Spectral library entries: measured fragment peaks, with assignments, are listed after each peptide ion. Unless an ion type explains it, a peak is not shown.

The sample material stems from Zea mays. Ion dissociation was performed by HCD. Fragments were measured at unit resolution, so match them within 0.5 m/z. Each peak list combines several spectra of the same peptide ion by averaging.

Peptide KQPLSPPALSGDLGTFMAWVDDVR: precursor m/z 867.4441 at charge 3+
-----
129.42		27.3 "b2^2+"
159.11		12.8 "Imm-W"
175.16		24.2 "y1"
239.17		12.7 "b2-H2O"
257.25		15.1 "b2"
274.24		100.0 "y2"
389.25		30.1 "y3"
467.30		11.1 "b4"
504.35		27.6 "y4"
536.40		11.3 "b5-H2O"
554.43		24.6 "b5"
603.39		37.1 "y5"
604.36		14.3 "y5 isotope"
652.99		11.4 "b13^2+"
789.53		79.0 "y6"
790.49		39.6 "y6 isotope"
819.58		19.8 "b8"
820.52		10.0 "b8 isotope"
860.48		97.4 "y7"
861.57		44.0 "y7 isotope"
891.62		17.9 "y16^2+"
932.67		13.3 "b9"
991.57		66.5 "y8"
992.56		34.0 "y8 isotope"
1024.40		14.5 "y19^2+"
1138.59		46.3 "y9"
1139.65		25.0 "y9 isotope"
1191.70		21.9 "b12"
1192.68		13.0 "b12 isotope"
1239.67		16.0 "y10"
1278.71		10.2 "y11-H2O"
1296.74		43.4 "y11"
1297.69		33.0 "y11 isotope"
-----
Confidence: 99%

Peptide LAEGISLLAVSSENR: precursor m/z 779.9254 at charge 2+
-----
157.17		23.3 "a2 or y1-H2O"
175.16		14.8 "y1"
185.13		28.1 "b2"
272.22		10.3 "y2-NH3"
289.20		12.0 "y2"
314.30		10.2 "b3"
343.23		24.0 "a4"
456.36		19.8 "a5"
505.28		13.6 "y4"
543.44		7.8 "a6"
553.39		13.0 "b6-H2O"
571.45		10.1 "b6"
592.38		33.3 "y5"
593.31		8.3 "y5 isotope"
684.56		7.1 "b7"
691.44		32.6 "y6"
762.47		70.7 "y7"
763.44		17.6 "y7 isotope"
875.55		61.2 "y8"
876.51		18.5 "y8 isotope"
988.61		28.3 "y9"
989.57		8.0 "y9 isotope"
1057.71		7.0 "y10-H2O"
1075.63		100.0 "y10"
1076.61		40.0 "y10 isotope"
1245.74		20.1 "y12"
1246.76		9.7 "y12 isotope"
1374.77		8.5 "y13"
-----
Confidence: 99%